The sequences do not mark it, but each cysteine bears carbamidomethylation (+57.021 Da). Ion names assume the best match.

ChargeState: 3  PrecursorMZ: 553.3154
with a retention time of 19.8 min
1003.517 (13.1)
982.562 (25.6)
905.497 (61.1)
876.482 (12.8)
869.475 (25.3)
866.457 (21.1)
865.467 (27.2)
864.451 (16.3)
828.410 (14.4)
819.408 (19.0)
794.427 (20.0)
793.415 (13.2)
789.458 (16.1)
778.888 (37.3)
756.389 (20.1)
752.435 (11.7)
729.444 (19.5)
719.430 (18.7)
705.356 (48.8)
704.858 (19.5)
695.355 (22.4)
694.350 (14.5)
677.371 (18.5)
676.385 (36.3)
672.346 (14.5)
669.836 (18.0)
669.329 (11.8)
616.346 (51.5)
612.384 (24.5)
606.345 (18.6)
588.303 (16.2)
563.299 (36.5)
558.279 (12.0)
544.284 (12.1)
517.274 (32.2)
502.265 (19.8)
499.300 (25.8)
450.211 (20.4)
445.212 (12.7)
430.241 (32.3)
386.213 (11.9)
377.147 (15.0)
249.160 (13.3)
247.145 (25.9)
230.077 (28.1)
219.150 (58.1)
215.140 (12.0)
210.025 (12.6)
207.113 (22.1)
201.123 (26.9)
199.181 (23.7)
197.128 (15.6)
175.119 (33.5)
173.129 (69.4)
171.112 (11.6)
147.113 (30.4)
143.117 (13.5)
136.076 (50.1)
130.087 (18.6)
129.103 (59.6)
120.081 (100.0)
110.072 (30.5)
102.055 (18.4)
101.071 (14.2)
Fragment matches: 175.119 (y1), 450.211 (y3), 563.299 (y4), 676.385 (y5), 789.458 (y6), 756.389 (b6), 869.475 (b7), 982.562 (b8), 386.213 (y3-CH4SO), 499.300 (y4-CH4SO), 612.384 (y5-CH4SO), 101.071 (imm Q), 102.055 (imm E)
Peptide: LKQEQELLIIQM[Oxidation]R, 90%
Mods: oxidation on M12 | Chemical formula: C72H128N20O22S | Theoretical neutral mass: 1656.9233 Da | Cleavages seen: 6 of 12 | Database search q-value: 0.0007 | Protein match: TIGR03503 family protein (VC_2232, Q9KPY0) | Residues: 355-367 | Species: Vibrio cholerae

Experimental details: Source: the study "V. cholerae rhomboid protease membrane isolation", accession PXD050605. The origin of the sample is Vibrio cholerae O1 biovar El Tor str. N16961. The sample: strain: N16961; material: membrane fraction; fraction: gel band 10. Proteins were proteolysed with trypsin. Instrument = Orbitrap Fusion Lumos.